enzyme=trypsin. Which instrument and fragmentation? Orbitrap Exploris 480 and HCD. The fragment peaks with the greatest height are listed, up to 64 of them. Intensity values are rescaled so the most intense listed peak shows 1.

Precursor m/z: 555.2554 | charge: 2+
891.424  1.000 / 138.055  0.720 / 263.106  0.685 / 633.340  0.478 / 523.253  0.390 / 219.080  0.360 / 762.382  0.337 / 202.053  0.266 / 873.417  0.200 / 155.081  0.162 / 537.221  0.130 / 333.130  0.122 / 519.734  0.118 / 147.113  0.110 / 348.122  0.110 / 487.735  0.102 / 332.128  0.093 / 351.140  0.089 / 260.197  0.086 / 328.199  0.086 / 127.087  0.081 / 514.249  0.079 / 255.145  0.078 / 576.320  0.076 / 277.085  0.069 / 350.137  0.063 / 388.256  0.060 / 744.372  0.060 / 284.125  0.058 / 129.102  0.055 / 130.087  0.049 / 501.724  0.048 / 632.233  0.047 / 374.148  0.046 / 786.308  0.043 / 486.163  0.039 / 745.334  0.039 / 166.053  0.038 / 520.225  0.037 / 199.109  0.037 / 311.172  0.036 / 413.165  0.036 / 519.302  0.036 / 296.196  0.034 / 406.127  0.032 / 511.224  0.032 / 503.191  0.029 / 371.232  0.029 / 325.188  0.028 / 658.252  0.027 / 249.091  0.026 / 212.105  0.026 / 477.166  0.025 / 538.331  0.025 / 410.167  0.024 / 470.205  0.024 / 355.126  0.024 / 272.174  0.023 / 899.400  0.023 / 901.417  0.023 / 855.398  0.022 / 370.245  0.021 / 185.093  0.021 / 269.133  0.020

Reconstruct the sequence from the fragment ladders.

The precursor has m/z 555.2554 and charge 2+, which gives a neutral mass of 1108.496 Da.

Starting from water plus a proton (19.018), the y series reads from the C-terminus:
y1 147.113: +128.095 = K
y2 260.197: +113.084 = L/I
y3 388.256: +128.059 = Q
y4 519.302: +131.046 = M
y5 576.320: +57.018 = G
y6 633.340: +57.020 = G
y7 762.382: +129.042 = E
y8 891.424: +129.042 = E
From the end of the y ladder to the whole peptide (MH+): 218.08 = a gap consistent with A + M(+15.99), or M + S

b series from the N-terminal end, starting value H+ (1.007):
b2 219.080: +218.073 = a gap consistent with A + M(+15.99), or M + S
b3 348.122: +129.042 = E
b4 477.166: +129.044 = E

Together the steps give [218.073 Da]EEGGMQLK, with each open stretch written as its mass. L stands for leucine or isoleucine, which have the same mass.

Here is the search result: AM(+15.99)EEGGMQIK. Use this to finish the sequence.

AM(+15.99) weighs 218.073, for the gap of 218.073.
Total: 1108.489 Da calculated, 1108.496 Da from the precursor.

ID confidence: firm, 99%
Assignments: [(147.113, "y1"), (260.197, "y2"), (388.256, "y3"), (519.302, "y4"), (576.320, "y5"), (633.340, "y6"), (762.382, "y7"), (891.424, "y8"), (519.734, "y9++"), (219.080, "b2"), (348.122, "b3"), (477.166, "b4"), (129.102, "y1-H2O"), (130.087, "y1-NH3"), (370.245, "y3-H2O"), (371.232, "y3-NH3"), (744.372, "y7-H2O"), (873.417, "y8-H2O"), (487.735, "y9-CH4SO++"), (511.224, "y9-NH3++"), (155.081, "b2-CH4SO"), (284.125, "b3-CH4SO"), (413.165, "b4-CH4SO"), (658.252, "b7-CH4SO"), (786.308, "b8-CH4SO"), (899.400, "b9-CH4SO"), (523.253, "precursor-CH4SO++"), (249.091, "M(+15.99)E-CO internal"), (277.085, "M(+15.99)E internal"), (374.148, "GGMQ internal"), (406.127, "M(+15.99)EE internal")]